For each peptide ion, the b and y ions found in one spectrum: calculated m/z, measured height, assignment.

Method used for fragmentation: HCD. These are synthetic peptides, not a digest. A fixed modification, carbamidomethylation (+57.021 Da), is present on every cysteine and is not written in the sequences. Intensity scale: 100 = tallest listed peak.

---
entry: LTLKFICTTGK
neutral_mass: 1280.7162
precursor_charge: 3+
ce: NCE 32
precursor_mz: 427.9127
peak_list:
  147.113: 23  # y1
  204.134: 30  # y2
  215.139: 25  # b2
  305.182: 25  # y3
  328.223: 10  # b3
  406.230: 34  # y4
  456.318: 2  # b4
  477.758: 54  # y8^2
  534.299: 11  # y9^2
  566.260: 53  # y5
  584.823: 14  # y10^2
  603.386: 8  # b5
  679.344: 43  # y6
  826.413: 100  # y7
  954.508: 30  # y8

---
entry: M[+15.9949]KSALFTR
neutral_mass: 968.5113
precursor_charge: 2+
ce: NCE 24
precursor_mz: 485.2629
peak_list:
  175.119: 26  # y1
  276.138: 31  # b2
  276.167: 5  # y2
  363.170: 10  # b3
  411.745: 5  # y7^2
  423.235: 14  # y3
  434.207: 3  # b4
  536.319: 14  # y4
  547.291: 5  # b5
  607.356: 26  # y5
  694.388: 100  # y6
  795.407: 2  # b7
  822.483: 7  # y7

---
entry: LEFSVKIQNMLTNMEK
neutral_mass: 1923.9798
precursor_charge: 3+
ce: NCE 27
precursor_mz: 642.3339
peak_list:
  147.113: 7  # y1
  243.134: 43  # b2
  276.155: 3  # y2
  390.202: 2  # b3
  407.196: 2  # y3
  477.234: 1  # b4
  521.239: 3  # y4
  530.295: 2  # b9^2
  622.286: 11  # y5
  675.349: 9  # y11^2
  724.884: 10  # y12^2
  735.371: 10  # y6
  768.400: 26  # y13^2
  817.482: 1  # b7
  841.934: 100  # y14^2
  866.411: 4  # y7
  906.455: 20  # y15^2
  945.540: 1  # b8
  980.454: 5  # y8
  1059.583: 2  # b9
  1108.513: 5  # y9
  1221.597: 6  # y10
  1349.692: 1  # y11

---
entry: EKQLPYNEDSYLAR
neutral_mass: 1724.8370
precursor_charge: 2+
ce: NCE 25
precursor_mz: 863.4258
peak_list:
  175.119: 2  # y1
  246.156: 2  # y2
  258.145: 9  # b2
  359.240: 1  # y3
  386.203: 17  # b3
  499.287: 27  # b4
  522.303: 1  # y4
  596.340: 1  # b5
  609.336: 7  # y5
  614.286: 8  # y10^2
  670.828: 4  # y11^2
  684.309: 1  # b11^2
  724.362: 4  # y6
  734.857: 4  # y12^2
  759.404: 1  # b6
  798.904: 5  # y13^2
  853.405: 3  # y7
  873.446: 1  # b7
  967.448: 4  # y8
  1002.489: 1  # b8
  1117.516: 3  # b9
  1130.511: 5  # y9
  1204.548: 1  # b10
  1227.564: 100  # y10
  1340.648: 15  # y11
  1367.611: 1  # b11
  1468.707: 8  # y12
  1480.695: 1  # b12
  1551.733: 1  # b13

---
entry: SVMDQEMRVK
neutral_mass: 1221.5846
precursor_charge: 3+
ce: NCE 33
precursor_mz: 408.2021
peak_list:
  147.113: 100  # y1
  187.108: 22  # b2
  246.181: 7  # y2
  395.716: 7  # y6^2
  402.282: 21  # y3
  453.229: 16  # y7^2
  518.749: 16  # y8^2
  533.323: 40  # y4
  662.365: 42  # y5
  790.424: 42  # y6
  905.451: 59  # y7

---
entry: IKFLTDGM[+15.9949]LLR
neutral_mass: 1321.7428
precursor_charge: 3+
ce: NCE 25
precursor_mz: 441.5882
peak_list:
  175.119: 24  # y1
  201.147: 6  # y3^2
  242.186: 21  # b2
  274.665: 10  # y4^2
  288.203: 56  # y2
  302.197: 2  # b5^2
  303.176: 12  # y5^2
  359.710: 6  # b6^2
  360.689: 6  # y6^2
  388.221: 4  # b7^2
  389.255: 12  # b3
  401.287: 100  # y3
  411.213: 12  # y7^2
  461.739: 3  # b8^2
  467.755: 2  # y8^2
  502.339: 7  # b4
  548.323: 18  # y4
  603.386: 3  # b5
  605.337: 86  # y10^2
  605.344: 86  # y5
  718.413: 7  # b6
  720.371: 23  # y6
  775.435: 13  # b7
  821.419: 24  # y7
  922.470: 6  # b8
  934.503: 4  # y8
  1035.554: 2  # b9
  1081.571: 3  # y9

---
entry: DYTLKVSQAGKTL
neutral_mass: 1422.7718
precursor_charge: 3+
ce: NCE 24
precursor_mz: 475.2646
peak_list:
  132.102: 26  # y1
  233.150: 5  # y2
  245.155: 1  # y5^2
  279.098: 24  # b2
  309.184: 2  # y6^2
  380.145: 3  # b3
  402.235: 2  # y8^2
  418.266: 5  # y4
  466.282: 17  # y9^2
  489.303: 8  # y5
  522.824: 22  # y10^2
  573.348: 100  # y11^2
  617.362: 3  # y6
  621.324: 3  # b5
  654.880: 5  # y12^2
  704.394: 5  # y7
  803.462: 7  # y8
  931.557: 3  # y9